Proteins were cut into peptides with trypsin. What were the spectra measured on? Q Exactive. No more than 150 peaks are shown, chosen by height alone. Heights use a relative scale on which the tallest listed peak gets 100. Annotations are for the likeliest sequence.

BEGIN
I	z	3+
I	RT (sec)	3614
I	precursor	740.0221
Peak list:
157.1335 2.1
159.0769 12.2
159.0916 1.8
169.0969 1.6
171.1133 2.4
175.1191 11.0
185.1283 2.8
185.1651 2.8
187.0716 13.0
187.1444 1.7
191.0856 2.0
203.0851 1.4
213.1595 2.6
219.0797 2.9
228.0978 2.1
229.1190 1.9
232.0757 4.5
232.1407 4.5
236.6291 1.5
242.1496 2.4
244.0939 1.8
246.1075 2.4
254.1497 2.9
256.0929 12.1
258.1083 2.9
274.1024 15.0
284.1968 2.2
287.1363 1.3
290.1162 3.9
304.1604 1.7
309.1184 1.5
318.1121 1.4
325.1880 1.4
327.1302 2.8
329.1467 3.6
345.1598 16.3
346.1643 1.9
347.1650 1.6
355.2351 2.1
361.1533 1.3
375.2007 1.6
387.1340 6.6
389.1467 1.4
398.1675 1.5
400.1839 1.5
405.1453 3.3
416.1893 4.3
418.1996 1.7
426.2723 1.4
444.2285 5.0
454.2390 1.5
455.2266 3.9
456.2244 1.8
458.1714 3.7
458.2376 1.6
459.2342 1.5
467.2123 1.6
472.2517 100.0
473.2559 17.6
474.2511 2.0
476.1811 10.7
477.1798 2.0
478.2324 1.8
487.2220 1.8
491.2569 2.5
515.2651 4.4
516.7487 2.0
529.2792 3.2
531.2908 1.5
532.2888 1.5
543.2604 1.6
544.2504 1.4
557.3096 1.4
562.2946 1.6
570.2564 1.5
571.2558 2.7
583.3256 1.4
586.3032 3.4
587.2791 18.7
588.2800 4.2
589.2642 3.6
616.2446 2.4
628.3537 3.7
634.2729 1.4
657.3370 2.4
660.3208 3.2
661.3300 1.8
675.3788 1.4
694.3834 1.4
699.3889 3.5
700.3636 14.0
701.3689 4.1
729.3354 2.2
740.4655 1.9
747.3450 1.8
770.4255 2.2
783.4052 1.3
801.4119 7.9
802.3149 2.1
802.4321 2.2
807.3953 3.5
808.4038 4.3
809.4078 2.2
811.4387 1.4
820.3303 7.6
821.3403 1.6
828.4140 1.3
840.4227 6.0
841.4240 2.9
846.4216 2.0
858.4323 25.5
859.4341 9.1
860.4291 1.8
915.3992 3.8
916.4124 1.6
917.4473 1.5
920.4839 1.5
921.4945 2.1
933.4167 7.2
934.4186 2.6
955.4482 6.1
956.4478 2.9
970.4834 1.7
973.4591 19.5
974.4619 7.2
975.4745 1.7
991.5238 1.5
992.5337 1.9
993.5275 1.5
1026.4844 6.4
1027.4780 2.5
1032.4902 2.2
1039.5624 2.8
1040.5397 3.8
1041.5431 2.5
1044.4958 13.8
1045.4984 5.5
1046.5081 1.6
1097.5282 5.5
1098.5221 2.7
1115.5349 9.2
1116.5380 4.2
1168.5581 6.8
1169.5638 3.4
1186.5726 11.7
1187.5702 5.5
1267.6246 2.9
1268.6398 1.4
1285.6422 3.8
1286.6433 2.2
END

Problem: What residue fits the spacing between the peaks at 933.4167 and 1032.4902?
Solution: The observed gap, 99.0735, agrees with the residue mass of valine (V), 99.0684.

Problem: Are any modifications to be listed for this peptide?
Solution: Yes. On the peptide: carbamidomethylation on C7.

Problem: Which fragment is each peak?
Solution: 157.1335 -> internal AI-CO, 159.0769 -> a2+, 169.0969 -> internal PA, 171.1133 -> internal VA, 175.1191 -> y1+, 185.1283 -> internal AI, 185.1651 -> internal LV-CO, 187.0716 -> b2+, 191.0856 -> internal SM-CO, 203.0851 -> internal MA, 213.1595 -> internal LV, 219.0797 -> internal SM, 229.1190 -> internal ID, 232.0757 -> internal C(cam)A, 236.6291 -> y4++, 242.1496 -> internal VAA, 244.0939 -> internal ADG, 246.1075 -> a3+, 256.0929 -> b3-H2O+, 258.1083 -> internal AAD, 274.1024 -> b3+, 284.1968 -> internal ALV, 287.1363 -> y2-NH3+, 290.1162 -> internal ASM, 304.1604 -> y2+, 329.1467 -> internal AAAD, 345.1598 -> internal AIC(cam), 346.1643 -> internal AIC(cam) iso1, 355.2351 -> internal ALVA, 361.1533 -> internal ASMA, 375.2007 -> y3+, 387.1340 -> b4-H2O+, 405.1453 -> b4+, 444.2285 -> internal C(cam)ALV, 454.2390 -> y4-H2O+, 455.2266 -> y4-NH3+, 458.1714 -> b5-H2O+, 472.2517 -> y4+, 473.2559 -> y4+ iso1, 476.1811 -> b5+, 477.1798 -> b5+ iso1, 478.2324 -> y9-H2O++, 570.2564 -> y5-NH3+, 571.2558 -> b6-H2O+, 587.2791 -> y5+, 588.2800 -> y5+ iso1, 589.2642 -> b6+, 700.3636 -> y6+, 701.3689 -> y6+ iso1, 783.4052 -> y7-H2O+, 801.4119 -> y7+, 820.3303 -> b8+, 821.3403 -> b8+ iso1, 840.4227 -> y8-H2O+, 841.4240 -> y8-H2O+ iso1, 858.4323 -> y8+, 859.4341 -> y8+ iso1, 915.3992 -> b9-H2O+, 933.4167 -> b9+, 934.4186 -> b9+ iso1, 955.4482 -> y9-H2O+, 956.4478 -> y9-H2O+ iso1, 973.4591 -> y9+, 974.4619 -> y9+ iso1, 1026.4844 -> y10-H2O+, 1032.4902 -> b10+, 1044.4958 -> y10+, 1045.4984 -> y10+ iso1, 1046.5081 -> y10+ iso2, 1097.5282 -> y11-H2O+, 1098.5221 -> y11-H2O+ iso1, 1115.5349 -> y11+, 1116.5380 -> y11+ iso1, 1168.5581 -> y12-H2O+, 1169.5638 -> y12-H2O+ iso1, 1186.5726 -> y12+, 1187.5702 -> y12+ iso1, 1267.6246 -> y13-H2O+, 1285.6422 -> y13+, 1286.6433 -> y13+ iso1

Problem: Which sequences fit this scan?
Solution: DASMAIC(cam)ALVAAADGTIDPAER
Certainty: near certain, 99%
Close rivals: none

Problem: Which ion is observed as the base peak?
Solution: The signal at m/z 472.2517 corresponds to y4+, namely the last 4 residues (PAER), charge 1+.

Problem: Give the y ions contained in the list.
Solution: y1, y2, y3, y4, y5, y6, y7, y8, y9, y10, y11, y12 and y13.